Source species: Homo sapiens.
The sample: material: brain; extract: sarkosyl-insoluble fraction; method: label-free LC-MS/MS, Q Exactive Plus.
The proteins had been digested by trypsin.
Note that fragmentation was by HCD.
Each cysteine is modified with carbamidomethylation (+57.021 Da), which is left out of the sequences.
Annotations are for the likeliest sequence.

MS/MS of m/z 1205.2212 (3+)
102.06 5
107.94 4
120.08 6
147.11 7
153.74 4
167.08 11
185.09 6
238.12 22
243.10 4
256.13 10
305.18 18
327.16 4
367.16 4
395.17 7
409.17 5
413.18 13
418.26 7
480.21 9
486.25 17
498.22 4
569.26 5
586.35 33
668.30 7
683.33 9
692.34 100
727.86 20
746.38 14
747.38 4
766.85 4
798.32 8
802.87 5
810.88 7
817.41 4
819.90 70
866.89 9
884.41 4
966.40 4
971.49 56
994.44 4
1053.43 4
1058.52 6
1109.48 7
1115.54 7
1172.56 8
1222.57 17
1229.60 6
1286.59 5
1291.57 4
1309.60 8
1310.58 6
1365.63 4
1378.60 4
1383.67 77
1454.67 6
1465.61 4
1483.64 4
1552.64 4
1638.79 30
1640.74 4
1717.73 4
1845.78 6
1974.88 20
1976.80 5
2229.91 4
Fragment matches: none made
Putative peptide: no peptide assigned